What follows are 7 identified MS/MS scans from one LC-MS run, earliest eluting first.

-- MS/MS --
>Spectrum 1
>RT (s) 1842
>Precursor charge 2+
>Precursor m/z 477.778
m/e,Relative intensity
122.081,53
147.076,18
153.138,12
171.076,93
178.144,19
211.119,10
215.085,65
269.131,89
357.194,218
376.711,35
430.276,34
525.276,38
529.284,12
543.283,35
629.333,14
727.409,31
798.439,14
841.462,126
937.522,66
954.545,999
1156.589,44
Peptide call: RAPAEARAL, probability 90%
Share of listed intensity explained: 57%
Bond coverage: 4 of 8
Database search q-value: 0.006
Source protein: POLG alternative reading frame (POLGARF, A0A3B3IS91)
Stretches of unproven order: P3-E5, A6-R7, A8-L9
Ion assignments:
211.119  b2-NH3
376.711  b7++
430.276  y4
525.276  b5
727.409  y7
798.439  y8
954.545  prec

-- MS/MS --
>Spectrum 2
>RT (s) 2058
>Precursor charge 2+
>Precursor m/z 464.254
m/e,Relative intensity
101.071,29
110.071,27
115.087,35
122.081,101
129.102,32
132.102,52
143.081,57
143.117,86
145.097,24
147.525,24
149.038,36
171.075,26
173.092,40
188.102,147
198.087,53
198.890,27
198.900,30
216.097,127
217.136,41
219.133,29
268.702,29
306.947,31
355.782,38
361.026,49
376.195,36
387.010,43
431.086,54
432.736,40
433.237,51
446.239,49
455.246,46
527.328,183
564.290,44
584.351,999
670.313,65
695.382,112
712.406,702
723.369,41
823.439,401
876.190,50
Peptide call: NTQGPRAAL, probability 95%
Share of listed intensity explained: 62%
Bond coverage: 4 of 8
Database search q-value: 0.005
Source protein: Nesprin-3 (SYNE3, Q6ZMZ3)
Stretches of unproven order: N1-T2, P5-A8
Ion assignments:
101.071  immonium Q
115.087  internal AA-CO
132.102  y1
143.081  internal AA
188.102  a2
198.087  b2-H2O
216.097  b2
455.246  prec-H2O++
527.328  y5
584.351  y6
695.382  y7-NH3
712.406  y7

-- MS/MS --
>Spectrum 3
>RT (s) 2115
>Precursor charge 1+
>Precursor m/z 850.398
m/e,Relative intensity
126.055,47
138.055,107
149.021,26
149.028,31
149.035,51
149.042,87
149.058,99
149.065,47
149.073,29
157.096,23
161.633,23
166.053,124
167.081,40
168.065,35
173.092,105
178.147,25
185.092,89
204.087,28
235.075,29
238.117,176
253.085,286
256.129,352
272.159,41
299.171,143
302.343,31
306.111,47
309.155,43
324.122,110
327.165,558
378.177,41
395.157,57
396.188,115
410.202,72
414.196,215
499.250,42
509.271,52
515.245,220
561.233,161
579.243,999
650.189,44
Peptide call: TAVPSAASM(ox), probability 98%
Share of listed intensity explained: 73%
Bond coverage: 6 of 8
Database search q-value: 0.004
Source protein: Centrosomal protein POC5 (POC5, Q8NA72)
Stretches of unproven order: T1-A2, P4-S5
Ion assignments:
166.053  y1
173.092  b2
235.075  y2-H2O
238.117  internal PSA-H2O
253.085  y2
256.129  internal PSA
272.159  b3
306.111  y3-H2O
324.122  y3
327.165  internal PSAA
395.157  y4
414.196  internal PSAAS
509.271  b6-H2O
515.245  y6-CH4SO
561.233  y6-H2O
579.243  y6

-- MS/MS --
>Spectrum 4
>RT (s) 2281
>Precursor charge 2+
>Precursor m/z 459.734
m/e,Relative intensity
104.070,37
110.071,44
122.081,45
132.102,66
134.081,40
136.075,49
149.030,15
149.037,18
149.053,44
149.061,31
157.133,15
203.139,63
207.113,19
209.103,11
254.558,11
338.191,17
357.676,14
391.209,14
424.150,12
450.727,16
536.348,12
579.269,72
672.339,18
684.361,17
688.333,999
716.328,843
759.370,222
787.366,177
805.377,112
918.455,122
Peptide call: YARMGHAL, probability 90%
Share of listed intensity explained: 86%
Bond coverage: 5 of 7
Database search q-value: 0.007
Source protein: KH domain-containing, RNA-binding, signal transduction-associated protein 3 (KHDRBS3, O75525)
Stretches of unproven order: Y1-A2, M4-G5
Ion assignments:
110.071  immonium H
132.102  y1
136.075  immonium Y
203.139  y2
207.113  a2
209.103  internal HA
391.209  b3
450.727  prec-H2O++
579.269  b5
684.361  y6
688.333  a6
716.328  b6
759.370  a7
787.366  b7
918.455  prec

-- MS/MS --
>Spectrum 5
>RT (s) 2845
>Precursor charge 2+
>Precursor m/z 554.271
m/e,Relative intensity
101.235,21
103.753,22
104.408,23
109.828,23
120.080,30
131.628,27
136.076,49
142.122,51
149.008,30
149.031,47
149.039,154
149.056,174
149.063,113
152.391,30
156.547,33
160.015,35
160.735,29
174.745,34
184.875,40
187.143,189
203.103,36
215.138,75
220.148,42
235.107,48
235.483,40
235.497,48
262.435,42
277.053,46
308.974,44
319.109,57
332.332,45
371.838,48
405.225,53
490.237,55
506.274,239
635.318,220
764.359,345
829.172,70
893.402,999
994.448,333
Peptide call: LTEEETRVM, probability 98%
Share of listed intensity explained: 61%
Bond coverage: 6 of 8
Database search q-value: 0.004
Source protein: 60S ribosome subunit biogenesis protein NIP7 homolog (NIP7, Q9Y221)
Stretches of unproven order: R7-M9
Ion assignments:
187.143  a2
215.138  b2
405.225  y3
506.274  y4
635.318  y5
764.359  y6
893.402  y7
994.448  y8

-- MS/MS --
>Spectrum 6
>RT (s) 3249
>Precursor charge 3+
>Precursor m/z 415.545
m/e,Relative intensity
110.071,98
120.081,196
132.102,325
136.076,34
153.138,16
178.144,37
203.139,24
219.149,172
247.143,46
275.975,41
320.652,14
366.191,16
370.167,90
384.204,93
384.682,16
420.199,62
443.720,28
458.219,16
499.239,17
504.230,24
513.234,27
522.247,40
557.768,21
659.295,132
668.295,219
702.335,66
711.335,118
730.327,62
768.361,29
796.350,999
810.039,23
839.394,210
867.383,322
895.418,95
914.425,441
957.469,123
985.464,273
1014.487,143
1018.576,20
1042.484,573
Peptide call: FVHMRENAGAL, probability 95%
Share of listed intensity explained: 48%
Bond coverage: 6 of 10
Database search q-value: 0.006
Source protein: RNA-binding protein 14 (RBM14, Q96PK6)
Stretches of unproven order: F1-V2, M4-N7
Ion assignments:
110.071  immonium H
120.081  immonium F
132.102  y1
203.139  y2
219.149  a2
247.143  b2
366.191  b3-H2O
384.204  b3
513.234  b9-NH3++
914.425  b7
957.469  a8
985.464  b8
1014.487  a9
1042.484  b9

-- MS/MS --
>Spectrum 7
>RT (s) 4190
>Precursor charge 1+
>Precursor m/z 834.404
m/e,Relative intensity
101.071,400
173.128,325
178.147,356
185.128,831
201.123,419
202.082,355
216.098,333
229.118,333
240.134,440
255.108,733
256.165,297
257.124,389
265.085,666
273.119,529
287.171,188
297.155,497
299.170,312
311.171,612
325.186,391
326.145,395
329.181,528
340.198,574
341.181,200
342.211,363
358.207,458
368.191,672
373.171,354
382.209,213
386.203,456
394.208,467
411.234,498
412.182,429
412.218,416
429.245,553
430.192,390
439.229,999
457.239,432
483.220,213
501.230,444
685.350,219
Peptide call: LAAGGSLDM, probability 95%
Share of listed intensity explained: 23%
Bond coverage: 5 of 8
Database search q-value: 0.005
Source protein: Calcium/calmodulin-dependent protein kinase kinase 2 (CAMKK2, Q96RR4)
Stretches of unproven order: L1-A2, G4-S6
Ion assignments:
185.128  b2
256.165  b3
265.085  y2
429.245  a6
439.229  b6-H2O
457.239  b6
685.350  b8

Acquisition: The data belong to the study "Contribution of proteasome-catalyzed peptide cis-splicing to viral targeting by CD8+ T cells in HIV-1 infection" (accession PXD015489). The sample derives from Homo sapiens. Keep in mind that nobody digested this sample with a protease before measuring it. The experiment used Orbitrap Fusion Lumos as its mass spectrometer.